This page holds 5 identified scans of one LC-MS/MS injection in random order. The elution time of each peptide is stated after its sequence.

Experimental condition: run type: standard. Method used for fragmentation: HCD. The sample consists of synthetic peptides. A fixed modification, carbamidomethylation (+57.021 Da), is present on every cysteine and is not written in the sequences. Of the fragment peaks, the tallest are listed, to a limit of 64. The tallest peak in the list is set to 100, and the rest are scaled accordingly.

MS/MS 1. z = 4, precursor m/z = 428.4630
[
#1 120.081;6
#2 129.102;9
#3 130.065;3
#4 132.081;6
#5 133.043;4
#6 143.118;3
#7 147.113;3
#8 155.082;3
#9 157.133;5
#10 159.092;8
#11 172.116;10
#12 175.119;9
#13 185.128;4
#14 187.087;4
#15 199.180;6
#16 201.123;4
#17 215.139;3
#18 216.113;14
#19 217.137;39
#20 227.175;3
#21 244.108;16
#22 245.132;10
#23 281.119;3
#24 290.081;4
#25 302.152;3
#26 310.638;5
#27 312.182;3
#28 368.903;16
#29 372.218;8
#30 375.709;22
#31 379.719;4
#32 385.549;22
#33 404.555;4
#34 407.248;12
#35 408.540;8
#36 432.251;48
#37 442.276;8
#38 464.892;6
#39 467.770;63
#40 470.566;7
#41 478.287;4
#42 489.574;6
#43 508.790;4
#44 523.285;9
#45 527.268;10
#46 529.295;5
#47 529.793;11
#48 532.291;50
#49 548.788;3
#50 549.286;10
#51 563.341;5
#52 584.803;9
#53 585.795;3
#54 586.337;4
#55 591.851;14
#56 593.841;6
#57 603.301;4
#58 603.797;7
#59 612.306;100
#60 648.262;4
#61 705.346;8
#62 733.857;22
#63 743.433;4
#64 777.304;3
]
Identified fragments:
  133.043 immonium C(cam)
  157.133 internal AI-CO
  159.092 immonium W
  175.119 y(1)
  185.128 internal AI
  216.113 internal GW-CO
  217.137 a(2)
  244.108 internal GW
  245.132 b(2)
  290.081 internal CE
  302.152 b(3)
  375.709 y(6)++
  408.540 y(10)+++
  432.251 y(7)++
  467.770 y(8)++
  470.566 y(11)+++
  489.574 y(12)+++
  523.285 y(9)-H2O++
  527.268 y(13)+++
  532.291 y(9)++
  603.301 y(10)-H2O++
  603.797 y(10)-NH3++
  612.306 y(10)++
  648.262 b(5)
  705.346 y(11)++
  733.857 y(12)++
  777.304 b(6)
Best hit: MLGWCEAIARNPHR
How sure: 0.99
Eluted at 31.9 min

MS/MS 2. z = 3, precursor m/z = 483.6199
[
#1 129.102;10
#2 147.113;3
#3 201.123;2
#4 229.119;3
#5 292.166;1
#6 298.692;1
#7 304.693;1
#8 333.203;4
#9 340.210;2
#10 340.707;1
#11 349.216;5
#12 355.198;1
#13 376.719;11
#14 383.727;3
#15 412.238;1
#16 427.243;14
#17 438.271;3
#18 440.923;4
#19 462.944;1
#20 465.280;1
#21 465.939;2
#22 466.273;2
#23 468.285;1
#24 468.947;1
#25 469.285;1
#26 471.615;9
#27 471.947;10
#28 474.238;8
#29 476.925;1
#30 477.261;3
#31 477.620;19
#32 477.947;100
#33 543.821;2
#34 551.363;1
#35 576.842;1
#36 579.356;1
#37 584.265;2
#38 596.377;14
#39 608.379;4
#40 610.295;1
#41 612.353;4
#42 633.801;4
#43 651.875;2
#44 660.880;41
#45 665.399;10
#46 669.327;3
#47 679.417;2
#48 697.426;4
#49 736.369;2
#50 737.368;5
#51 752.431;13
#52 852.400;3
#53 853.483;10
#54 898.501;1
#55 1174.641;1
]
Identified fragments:
  129.102 y(1)-H2O
  147.113 y(1)
  292.166 internal YK
  298.692 b(6)++
  304.693 y(5)++
  333.203 y(6)++
  340.210 b(7)-H2O++
  340.707 b(7)-NH3++
  349.216 b(7)++
  355.198 internal PASV
  376.719 y(7)++
  383.727 b(8)-H2O++
  412.238 b(9)-H2O++
  427.243 y(8)++
  438.271 y(3)
  440.923 y(13)+++
  465.280 b(5)-H2O
  468.285 internal PASVI
  477.620 prec-H2O+++
  477.947 prec-NH3+++
  579.356 b(6)-NH3
  596.377 b(6)
  608.379 y(5)
  612.353 y(12)++
  651.875 b(13)++
  660.880 y(13)++
  665.399 y(6)
  679.417 b(7)-H2O
  697.426 b(7)
  752.431 y(7)
  853.483 y(8)
  898.501 b(10)
  1174.641 b(12)
Best hit: KPASVITSGGIYKK
How sure: 0.99
Eluted at 20.8 min

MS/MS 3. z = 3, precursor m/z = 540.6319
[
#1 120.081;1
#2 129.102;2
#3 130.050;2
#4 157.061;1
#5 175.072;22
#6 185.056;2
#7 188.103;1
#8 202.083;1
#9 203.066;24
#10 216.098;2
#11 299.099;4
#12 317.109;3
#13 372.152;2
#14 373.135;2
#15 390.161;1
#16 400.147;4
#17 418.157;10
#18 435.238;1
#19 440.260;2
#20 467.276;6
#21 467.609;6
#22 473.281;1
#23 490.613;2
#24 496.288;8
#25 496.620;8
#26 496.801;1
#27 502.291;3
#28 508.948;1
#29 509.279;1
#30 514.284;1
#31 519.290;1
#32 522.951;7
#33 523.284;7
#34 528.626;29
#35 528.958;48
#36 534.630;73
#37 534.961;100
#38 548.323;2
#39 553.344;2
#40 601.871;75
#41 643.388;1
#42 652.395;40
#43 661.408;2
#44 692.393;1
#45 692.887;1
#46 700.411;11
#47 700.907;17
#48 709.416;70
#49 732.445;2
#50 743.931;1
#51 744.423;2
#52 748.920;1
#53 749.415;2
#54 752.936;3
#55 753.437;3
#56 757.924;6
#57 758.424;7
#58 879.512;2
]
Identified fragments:
  120.081 immonium F
  129.102 y(1)-H2O
  175.072 a(2)
  185.056 b(2)-H2O
  188.103 internal NT-CO
  202.083 internal SN
  203.066 b(2)
  216.098 internal NT
  299.099 b(3)-H2O
  317.109 b(3)
  390.161 a(4)
  400.147 b(4)-H2O
  418.157 b(4)
  435.238 y(3)
  440.260 y(7)++
  473.281 y(12)+++
  496.801 y(8)++
  502.291 y(13)+++
  534.630 prec-H2O+++
  534.961 prec-NH3+++
  548.323 y(4)
  553.344 y(9)++
  601.871 y(10)++
  643.388 y(11)-H2O++
  652.395 y(11)++
  661.408 y(5)
  700.411 y(12)-H2O++
  700.907 y(12)-NH3++
  709.416 y(12)++
  732.445 y(6)
  743.931 y(13)-H2O++
  744.423 y(13)-NH3++
  752.936 y(13)++
  753.437 y(13)++ 13C
  879.512 y(7)
Best hit: DSNTPLLFAIICKK
How sure: 0.99
Eluted at 51.8 min

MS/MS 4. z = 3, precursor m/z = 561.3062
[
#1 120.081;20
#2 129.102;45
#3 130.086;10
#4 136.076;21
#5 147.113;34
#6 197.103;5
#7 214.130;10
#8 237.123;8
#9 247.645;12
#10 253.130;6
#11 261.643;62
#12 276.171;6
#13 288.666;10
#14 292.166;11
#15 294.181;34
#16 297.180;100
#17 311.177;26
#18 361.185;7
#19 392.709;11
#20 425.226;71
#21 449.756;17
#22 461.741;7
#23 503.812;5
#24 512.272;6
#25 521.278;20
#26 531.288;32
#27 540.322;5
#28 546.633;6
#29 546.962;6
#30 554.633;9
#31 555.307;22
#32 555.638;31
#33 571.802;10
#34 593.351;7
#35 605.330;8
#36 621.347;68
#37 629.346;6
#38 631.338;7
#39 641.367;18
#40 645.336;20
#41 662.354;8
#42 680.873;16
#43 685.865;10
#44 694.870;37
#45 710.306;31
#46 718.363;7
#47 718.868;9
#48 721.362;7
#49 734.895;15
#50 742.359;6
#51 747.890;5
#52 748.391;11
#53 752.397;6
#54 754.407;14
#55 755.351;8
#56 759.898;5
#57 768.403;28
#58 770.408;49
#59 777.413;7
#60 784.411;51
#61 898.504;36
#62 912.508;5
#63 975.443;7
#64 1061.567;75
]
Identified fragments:
  120.081 immonium F
  129.102 y(1)-H2O
  130.086 y(1)-NH3
  136.076 immonium Y
  147.113 y(1)
  197.103 b(2)-NH3
  214.130 b(2)
  253.130 b(5)-NH3++
  261.643 b(5)++
  276.171 y(2)-H2O
  292.166 internal YK
  294.181 y(2)
  392.709 b(7)++
  425.226 b(4)
  449.756 y(7)++
  512.272 b(9)-H2O++
  521.278 b(9)++
  531.288 y(8)++
  540.322 y(4)
  555.307 prec-H2O+++
  555.638 prec-H2O+++ 13C
  571.802 b(10)++
  593.351 a(6)
  621.347 b(6)
  629.346 y(10)++
  641.367 y(5)
  645.336 b(11)++
  685.865 b(12)-H2O++
  694.870 b(12)++
  734.895 y(12)++
  752.397 y(6)-H2O
  759.898 b(13)-NH3++
  768.403 b(13)++
  770.408 y(6)
  784.411 b(7)
  898.504 y(7)
  912.508 b(8)
  1061.567 y(8)
Best hit: GRPNPVYKETFVFK
How sure: 0.99
Eluted at 31.1 min

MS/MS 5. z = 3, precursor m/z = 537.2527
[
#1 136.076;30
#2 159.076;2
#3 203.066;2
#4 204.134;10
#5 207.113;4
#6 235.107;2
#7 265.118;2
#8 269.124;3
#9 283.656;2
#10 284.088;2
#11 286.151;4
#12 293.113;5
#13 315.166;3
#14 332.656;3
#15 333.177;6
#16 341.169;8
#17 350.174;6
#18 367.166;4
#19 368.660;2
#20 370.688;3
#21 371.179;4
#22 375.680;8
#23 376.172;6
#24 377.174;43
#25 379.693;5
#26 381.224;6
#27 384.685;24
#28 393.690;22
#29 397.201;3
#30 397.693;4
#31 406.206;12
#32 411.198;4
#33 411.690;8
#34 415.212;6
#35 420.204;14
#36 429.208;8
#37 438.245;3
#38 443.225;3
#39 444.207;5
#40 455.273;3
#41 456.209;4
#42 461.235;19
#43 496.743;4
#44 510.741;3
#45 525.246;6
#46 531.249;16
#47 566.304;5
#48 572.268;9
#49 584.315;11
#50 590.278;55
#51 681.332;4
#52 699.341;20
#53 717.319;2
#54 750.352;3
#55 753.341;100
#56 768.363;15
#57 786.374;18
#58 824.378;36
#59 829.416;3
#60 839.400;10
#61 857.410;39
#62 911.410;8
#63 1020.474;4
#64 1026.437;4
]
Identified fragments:
  136.076 immonium Y
  159.076 internal SA
  203.066 internal DS
  204.134 y(2)
  207.113 internal AY-CO
  235.107 internal AY
  265.118 internal YE-CO
  269.124 b(2)-NH3
  283.656 b(5)-H2O++
  286.151 b(2)
  293.113 internal YE
  315.166 y(3)-H2O
  333.177 y(3)
  341.169 b(6)-H2O++
  350.174 b(6)++
  368.660 y(6)-NH3++
  377.174 y(6)++
  381.224 b(3)-H2O
  384.685 b(7)-H2O++
  393.690 b(7)++
  420.204 b(8)-H2O++
  429.208 b(8)++
  438.245 b(4)-H2O
  443.225 y(4)-H2O
  444.207 y(4)-NH3
  455.273 internal RIGQ
  456.209 y(8)++
  461.235 y(4)
  510.741 b(9)++
  531.249 prec-H2O+++
  566.304 b(5)-H2O
  572.268 y(5)-H2O
  584.315 b(5)
  590.278 y(5)
  681.332 b(6)-H2O
  699.341 b(6)
  753.341 y(6)
  768.363 b(7)-H2O
  786.374 b(7)
  824.378 y(7)
  829.416 a(8)
  839.400 b(8)-H2O
  857.410 b(8)
  911.410 y(8)
  1020.474 b(9)
  1026.437 y(9)
Best hit: ERIGQDSAYEQEGK
How sure: 0.99
Eluted at 17.0 min